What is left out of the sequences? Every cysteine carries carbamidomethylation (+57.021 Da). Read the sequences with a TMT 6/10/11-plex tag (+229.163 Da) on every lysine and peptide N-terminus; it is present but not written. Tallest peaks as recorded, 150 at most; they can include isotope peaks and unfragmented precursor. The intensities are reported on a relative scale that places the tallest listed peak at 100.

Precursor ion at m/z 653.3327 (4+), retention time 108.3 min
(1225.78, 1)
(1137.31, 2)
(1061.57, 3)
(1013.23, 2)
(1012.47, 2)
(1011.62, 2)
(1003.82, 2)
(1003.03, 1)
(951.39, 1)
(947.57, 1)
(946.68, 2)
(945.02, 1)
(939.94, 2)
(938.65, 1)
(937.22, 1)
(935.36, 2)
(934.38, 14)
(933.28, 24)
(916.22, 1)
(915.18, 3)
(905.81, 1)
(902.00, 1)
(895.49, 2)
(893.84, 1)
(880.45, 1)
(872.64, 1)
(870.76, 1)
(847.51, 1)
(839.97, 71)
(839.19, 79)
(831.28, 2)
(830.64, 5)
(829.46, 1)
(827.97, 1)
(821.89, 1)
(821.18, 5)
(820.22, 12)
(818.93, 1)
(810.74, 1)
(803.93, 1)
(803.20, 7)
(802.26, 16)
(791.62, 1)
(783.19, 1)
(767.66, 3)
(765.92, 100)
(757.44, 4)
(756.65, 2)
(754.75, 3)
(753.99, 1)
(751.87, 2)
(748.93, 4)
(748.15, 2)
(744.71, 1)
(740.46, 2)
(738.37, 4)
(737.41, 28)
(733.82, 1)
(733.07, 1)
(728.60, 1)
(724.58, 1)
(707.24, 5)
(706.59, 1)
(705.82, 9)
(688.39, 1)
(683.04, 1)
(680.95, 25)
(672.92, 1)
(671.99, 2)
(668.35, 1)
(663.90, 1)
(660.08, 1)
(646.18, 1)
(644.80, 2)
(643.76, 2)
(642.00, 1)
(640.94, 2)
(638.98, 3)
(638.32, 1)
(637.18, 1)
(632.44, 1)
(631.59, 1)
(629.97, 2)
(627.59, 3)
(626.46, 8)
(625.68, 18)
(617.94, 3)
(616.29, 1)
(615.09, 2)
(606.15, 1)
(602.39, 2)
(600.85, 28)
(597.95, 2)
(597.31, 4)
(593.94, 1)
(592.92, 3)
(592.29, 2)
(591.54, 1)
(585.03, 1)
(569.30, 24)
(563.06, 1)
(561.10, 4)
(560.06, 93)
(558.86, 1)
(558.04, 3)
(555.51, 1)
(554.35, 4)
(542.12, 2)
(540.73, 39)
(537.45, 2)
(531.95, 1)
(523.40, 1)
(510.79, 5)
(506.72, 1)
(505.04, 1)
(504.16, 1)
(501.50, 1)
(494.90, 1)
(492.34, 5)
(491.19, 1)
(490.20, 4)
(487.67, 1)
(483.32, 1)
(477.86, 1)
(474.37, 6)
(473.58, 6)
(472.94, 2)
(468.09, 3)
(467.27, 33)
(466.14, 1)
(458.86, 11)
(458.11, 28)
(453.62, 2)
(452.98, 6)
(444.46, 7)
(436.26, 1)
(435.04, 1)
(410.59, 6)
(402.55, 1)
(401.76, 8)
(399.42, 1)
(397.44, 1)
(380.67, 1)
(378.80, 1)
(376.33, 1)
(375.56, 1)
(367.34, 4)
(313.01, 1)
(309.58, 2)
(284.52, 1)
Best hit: FIQDSIFGLCPHMTEDNK
Match confidence: 99%
PTMs: only the fixed ones
Calculated mass: 2609.3024 Da
Intensity explained: 61%
Cleavages seen: 6 of 17
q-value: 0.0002
Protein: Protein disulfide-isomerase A3 (Pdia3, P27773)
Location: 235-252
Species: Mus musculus
Precursor neutral mass: 2609.302 Da
Order not fixed by the main ion series: F1-S5, P11-K18
Labelled peaks:
mz,ion
600.85,y8 2+
680.95,y9 2+
737.41,y10 2+
765.92,y11 2+
839.19,y12 2+
560.06,y12 3+
820.22,b5
933.28,b6
467.27,b6 2+
540.73,b7 2+
569.30,b8 2+
625.68,b9 2+
705.82,b10 2+
802.26,b5-H2O
803.20,b5-H2O isotope
821.18,b5 isotope
934.38,b6 isotope

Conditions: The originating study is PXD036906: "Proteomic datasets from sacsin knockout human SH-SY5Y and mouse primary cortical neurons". The sample originates from Mus musculus. Proteins were digested with trypsin. Dissociation method: CID. The fragment scans are low resolution (about ±0.5 m/z).